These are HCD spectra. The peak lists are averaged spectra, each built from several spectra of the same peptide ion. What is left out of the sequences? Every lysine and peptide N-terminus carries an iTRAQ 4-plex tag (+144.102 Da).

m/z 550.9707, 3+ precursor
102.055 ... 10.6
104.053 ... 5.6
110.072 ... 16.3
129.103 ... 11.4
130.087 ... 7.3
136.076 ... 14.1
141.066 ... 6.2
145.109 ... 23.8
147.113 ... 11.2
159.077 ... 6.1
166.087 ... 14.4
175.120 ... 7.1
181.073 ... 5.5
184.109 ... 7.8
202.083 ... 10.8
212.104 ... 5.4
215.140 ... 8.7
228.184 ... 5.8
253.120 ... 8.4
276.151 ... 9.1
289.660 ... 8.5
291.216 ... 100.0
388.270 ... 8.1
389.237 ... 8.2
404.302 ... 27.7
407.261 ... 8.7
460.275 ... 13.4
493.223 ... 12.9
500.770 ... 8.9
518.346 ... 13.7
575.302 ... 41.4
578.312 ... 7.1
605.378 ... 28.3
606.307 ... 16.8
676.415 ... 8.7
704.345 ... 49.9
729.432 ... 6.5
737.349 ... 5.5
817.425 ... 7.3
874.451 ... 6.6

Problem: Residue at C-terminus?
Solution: K = lysine.

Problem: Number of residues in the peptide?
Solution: Length: 13 residues.

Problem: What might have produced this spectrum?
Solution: {"MLADELGTASNIK": 0.99}

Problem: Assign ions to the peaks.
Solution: 291.216 y1, 404.302 y2, 518.346 y3, 605.378 y4, 676.415 y5, 276.151 b1, 389.237 b2, 460.275 b3, 575.302 b4, 704.345 b5, 817.425 b6, 874.451 b7, 141.066 internal GT-H2O, 159.077 internal GT, 202.083 internal SN, 102.055 Imm-E, 104.053 Imm-M, 145.109 intact tag

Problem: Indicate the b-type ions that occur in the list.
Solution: b1, b2, b3, b4, b5, b6 and b7.

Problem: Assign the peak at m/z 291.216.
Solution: m/z 291.216 represents y1, namely the last residue (K), charge 1+.

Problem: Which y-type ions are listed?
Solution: y1, y2, y3, y4 and y5.